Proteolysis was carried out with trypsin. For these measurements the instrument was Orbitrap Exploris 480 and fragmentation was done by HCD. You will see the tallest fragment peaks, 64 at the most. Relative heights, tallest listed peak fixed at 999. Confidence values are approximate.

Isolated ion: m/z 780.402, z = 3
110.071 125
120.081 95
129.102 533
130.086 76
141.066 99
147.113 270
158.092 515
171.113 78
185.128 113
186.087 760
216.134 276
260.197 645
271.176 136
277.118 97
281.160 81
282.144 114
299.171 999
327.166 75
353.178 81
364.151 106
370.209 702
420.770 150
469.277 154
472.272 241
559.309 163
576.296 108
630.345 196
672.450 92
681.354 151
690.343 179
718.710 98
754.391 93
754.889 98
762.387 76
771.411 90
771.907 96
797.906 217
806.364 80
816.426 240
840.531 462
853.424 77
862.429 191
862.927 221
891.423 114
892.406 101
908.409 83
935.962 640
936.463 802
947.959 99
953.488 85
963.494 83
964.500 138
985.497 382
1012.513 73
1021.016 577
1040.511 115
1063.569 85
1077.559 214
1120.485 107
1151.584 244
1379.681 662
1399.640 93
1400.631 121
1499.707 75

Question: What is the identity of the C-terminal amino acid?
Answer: Residue: lysine (K).

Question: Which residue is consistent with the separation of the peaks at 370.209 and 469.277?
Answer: The separation is 99.068, consistent with valine (V) at residue mass 99.068.

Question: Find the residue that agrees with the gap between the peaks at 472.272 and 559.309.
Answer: They sit 87.037 apart, and that matches serine (S) (residue mass 87.032).

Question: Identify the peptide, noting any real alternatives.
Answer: NALAVFESKPMPTHWASPDIK, 99%

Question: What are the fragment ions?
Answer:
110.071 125 imm H
120.081 95 imm F
129.102 533 y1-H2O
130.086 76 y1-NH3
141.066 99 none
147.113 270 y1
158.092 515 a2
171.113 78 int(AV)
185.128 113 int(AL)
186.087 760 b2
216.134 276 int(SK)
260.197 645 y2
271.176 136 a3
277.118 97 int(FE)
281.160 81 b3-H2O
282.144 114 b3-NH3
299.171 999 b3
327.166 75 none
353.178 81 b4-NH3
364.151 106 int(FES)
370.209 702 b4
420.770 150 none
469.277 154 b5
472.272 241 y4
559.309 163 y5
576.296 108 y10++
630.345 196 y6
672.450 92 none
681.354 151 none
690.343 179 y12++
718.710 98 y19+++
754.391 93 y13++
754.889 98 y13++ M+1
762.387 76 b14++
771.411 90 none
771.907 96 none
797.906 217 y14++
806.364 80 none
816.426 240 y7
840.531 462 none
853.424 77 y15-H2O++
862.429 191 y15++
862.927 221 y15++ M+1
891.423 114 none
892.406 101 none
908.409 83 none
935.962 640 y16++
936.463 802 y8-NH3
947.959 99 none
953.488 85 y8
963.494 83 none
964.500 138 none
985.497 382 y17++
1012.513 73 none
1021.016 577 y18++
1040.511 115 b19++
1063.569 85 none
1077.559 214 y19++
1120.485 107 none
1151.584 244 y10
1379.681 662 y12
1399.640 93 none
1400.631 121 none
1499.707 75 none